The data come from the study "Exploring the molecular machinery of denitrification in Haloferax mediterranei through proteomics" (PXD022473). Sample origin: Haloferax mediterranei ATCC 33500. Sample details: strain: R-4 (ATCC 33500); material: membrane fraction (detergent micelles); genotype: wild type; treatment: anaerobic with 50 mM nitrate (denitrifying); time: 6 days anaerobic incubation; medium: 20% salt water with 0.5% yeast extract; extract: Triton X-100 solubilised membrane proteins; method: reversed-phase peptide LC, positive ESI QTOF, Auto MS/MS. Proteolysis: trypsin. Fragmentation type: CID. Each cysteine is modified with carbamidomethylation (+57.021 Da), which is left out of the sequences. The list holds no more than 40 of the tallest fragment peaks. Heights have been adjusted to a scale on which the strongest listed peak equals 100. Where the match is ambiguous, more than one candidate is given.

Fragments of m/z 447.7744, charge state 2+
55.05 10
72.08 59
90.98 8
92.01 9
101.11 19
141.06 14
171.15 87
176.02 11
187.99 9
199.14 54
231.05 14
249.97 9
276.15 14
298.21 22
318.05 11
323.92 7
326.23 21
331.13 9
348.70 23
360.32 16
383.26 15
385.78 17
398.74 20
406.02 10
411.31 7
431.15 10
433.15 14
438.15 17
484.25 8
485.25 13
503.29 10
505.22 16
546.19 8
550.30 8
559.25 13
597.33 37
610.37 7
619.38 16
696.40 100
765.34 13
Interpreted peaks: 72.08 V immonium, 101.11 K immonium, 171.15 a2+, 199.14 b2+, 276.15 y2+, 298.21 b3+, 348.70 y6++, 383.26 int. VVLA, 484.25 y4+, 597.33 y5+, 696.40 y6+
Call: VVVLAHEK 95%
Modifications: none | Explained intensity: 56% | Backbone bonds with an ion: 4 of 7 | Measured neutral mass: 893.534 Da